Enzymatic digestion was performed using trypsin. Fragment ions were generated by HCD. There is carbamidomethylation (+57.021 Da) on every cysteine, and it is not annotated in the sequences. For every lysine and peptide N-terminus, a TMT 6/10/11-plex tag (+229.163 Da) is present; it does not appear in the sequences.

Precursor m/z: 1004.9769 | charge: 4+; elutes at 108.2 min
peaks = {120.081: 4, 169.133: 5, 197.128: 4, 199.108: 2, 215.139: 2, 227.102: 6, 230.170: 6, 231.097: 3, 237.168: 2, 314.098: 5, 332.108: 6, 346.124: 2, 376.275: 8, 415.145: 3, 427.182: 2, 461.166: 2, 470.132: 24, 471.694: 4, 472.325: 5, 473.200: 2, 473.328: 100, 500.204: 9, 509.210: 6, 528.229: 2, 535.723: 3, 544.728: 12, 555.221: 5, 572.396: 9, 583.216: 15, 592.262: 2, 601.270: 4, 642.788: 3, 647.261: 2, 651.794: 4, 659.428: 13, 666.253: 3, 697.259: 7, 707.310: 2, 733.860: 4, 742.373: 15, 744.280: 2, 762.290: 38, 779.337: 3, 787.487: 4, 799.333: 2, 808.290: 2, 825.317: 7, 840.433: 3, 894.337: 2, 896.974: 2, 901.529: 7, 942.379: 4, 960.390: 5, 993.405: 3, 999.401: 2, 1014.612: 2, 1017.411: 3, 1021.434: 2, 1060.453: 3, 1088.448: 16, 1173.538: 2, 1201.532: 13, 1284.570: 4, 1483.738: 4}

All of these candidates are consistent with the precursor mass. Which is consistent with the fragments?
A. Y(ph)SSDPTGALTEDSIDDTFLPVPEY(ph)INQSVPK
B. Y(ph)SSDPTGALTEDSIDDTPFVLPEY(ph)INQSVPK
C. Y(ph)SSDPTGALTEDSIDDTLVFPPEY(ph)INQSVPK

A
b and y ions that find a matching peak: 19 for A, 17 for B and 17 for C.

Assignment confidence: almost certain
Matched peaks: 120.081 is immonium F; 169.133 is int(PV-CO); 197.128 is int(PV); 199.108 is int(PT); 215.139 is int(LT); 227.102 is int(PE); 230.170 is intact tag; 231.097 is int(TE); 237.168 is y2 2+; 314.098 is int(EDS-H2O); 332.108 is int(EDS); 346.124 is int(TED); 376.275 is y1; 470.132 is int(PEY(ph)); 473.200 is b1; 473.328 is y2; 572.396 is y3; 583.216 is int(PEY(ph)I); 647.261 is b3; 659.428 is y4; 666.253 is int(PVPEY(ph)); 697.259 is int(PEY(ph)IN); 733.860 is y10-NH3 2+; 742.373 is y10 2+; 744.280 is b4-H2O; 762.290 is b4; 779.337 is int(PVPEY(ph)I); 787.487 is y5; 825.317 is int(PEY(ph)INQ); 840.433 is y12 2+; 896.974 is y13 2+; 901.529 is y6; 942.379 is b6-H2O; 960.390 is b6; 999.401 is b7-H2O; 1014.612 is y7; 1017.411 is b7; 1060.453 is a8; 1088.448 is b8; 1173.538 is a9; 1201.532 is b9; 1284.570 is b10-H2O; 1483.738 is y10